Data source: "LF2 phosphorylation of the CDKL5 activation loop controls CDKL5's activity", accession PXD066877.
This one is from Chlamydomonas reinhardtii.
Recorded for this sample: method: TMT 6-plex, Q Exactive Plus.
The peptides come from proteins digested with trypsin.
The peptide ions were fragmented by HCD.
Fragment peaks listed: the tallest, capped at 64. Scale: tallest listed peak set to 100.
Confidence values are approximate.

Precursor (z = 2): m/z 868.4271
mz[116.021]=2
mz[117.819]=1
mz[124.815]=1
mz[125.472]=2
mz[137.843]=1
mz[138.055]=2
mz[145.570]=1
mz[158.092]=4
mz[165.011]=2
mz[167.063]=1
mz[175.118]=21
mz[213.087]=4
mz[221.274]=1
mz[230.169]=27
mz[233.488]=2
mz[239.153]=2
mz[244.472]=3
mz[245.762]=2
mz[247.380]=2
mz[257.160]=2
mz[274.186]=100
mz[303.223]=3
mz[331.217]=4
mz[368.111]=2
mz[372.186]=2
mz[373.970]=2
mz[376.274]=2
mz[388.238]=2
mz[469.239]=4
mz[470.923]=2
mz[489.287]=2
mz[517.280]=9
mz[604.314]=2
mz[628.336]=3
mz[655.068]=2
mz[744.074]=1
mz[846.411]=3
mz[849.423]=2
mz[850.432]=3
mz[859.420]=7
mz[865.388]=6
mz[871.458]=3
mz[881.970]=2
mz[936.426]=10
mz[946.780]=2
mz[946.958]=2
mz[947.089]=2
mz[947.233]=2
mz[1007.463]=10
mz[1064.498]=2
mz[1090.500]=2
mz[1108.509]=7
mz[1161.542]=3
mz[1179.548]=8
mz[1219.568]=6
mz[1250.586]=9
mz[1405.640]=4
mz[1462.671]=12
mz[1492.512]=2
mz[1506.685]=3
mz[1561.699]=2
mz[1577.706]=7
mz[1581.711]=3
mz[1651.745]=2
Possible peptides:
1. (+229.16)-TGESTC(+57.02)AATAAPDVR (confidence 99%)
Elemental formula: C67[13C]4H119N20[15N]O27S
Calculated monoisotopic mass: 1734.8410 Da
Precursor error: -0.8 ppm
Explained intensity: 79%
Bond coverage: 12 of 14
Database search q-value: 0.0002
From protein: Uncharacterized protein (CHLRE_13g564400v5, A8HRH3)
Taxon: Chlamydomonas reinhardtii
Neutral mass: 1734.840 Da
Labelled peaks:
  274.186 y2
  230.169 cleaved tag
  175.118 y1
  1462.671 b13
  1007.463 b8
  936.426 b7
  1250.586 b11
  517.280 b3
  1179.548 b10
  859.420 parent-H2O++
  1108.509 b9
  1219.568 y12
  865.388 b6
  331.217 b1
  213.087 int(PD)
  1405.640 y14
  158.092 y1-NH3
  469.239 y4-NH3
  1161.542 b10-H2O
  303.223 a1
  628.336 y6
  871.458 y9
  489.287 a3
  1090.500 b9-H2O
  257.160 y2-NH3
  388.238 b2
  604.314 b4
  372.186 y3-NH3